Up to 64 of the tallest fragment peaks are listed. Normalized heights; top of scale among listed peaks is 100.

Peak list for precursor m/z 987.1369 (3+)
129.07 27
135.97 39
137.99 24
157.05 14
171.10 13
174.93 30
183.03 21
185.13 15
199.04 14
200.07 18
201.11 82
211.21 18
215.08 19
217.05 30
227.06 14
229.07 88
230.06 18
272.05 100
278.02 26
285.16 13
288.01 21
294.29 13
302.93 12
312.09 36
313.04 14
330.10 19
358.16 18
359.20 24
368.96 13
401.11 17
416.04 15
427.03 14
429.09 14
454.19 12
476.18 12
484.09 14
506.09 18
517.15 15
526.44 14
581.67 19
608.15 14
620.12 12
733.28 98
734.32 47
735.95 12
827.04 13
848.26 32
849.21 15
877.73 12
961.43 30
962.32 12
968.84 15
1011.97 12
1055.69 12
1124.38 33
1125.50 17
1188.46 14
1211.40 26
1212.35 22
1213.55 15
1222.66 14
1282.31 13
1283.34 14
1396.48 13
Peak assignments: [(135.97, "imm Y"), (157.05, "y1-18"), (174.93, "y1"), (201.11, "a2 or y3^2+"), (229.07, "b2"), (272.05, "y2"), (401.11, "y3"), (429.09, "b4"), (733.28, "y6"), (734.32, "y6 13C"), (848.26, "y7"), (849.21, "y7 13C"), (961.43, "y8"), (962.32, "y8 13C"), (1124.38, "y9"), (1125.50, "y9 13C"), (1211.40, "y10"), (1212.35, "y10 13C"), (1282.31, "y11"), (1396.48, "y12")]
Candidates, best first: {"VELSEIN[Deamidated]GDAGSNYINASYIDGFKEPR": 0.30, "VELSEINGDAGSN[Deamidated]YINASYIDGFKEPR": 0.05}
Too few site-determining ions to place the modification firmly.
Observed mass: 2958.389 Da

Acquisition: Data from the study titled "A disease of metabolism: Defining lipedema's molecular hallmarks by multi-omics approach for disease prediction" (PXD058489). Sample origin: Homo sapiens. The sample: run type: fraction series; material: subcutaneous adipose tissue; fraction: gel slice 1. The proteins underwent trypsin digestion. The mass spectrometer used for acquisition was Orbitrap Fusion Lumos. Expect fragment mass errors of up to 0.5 m/z.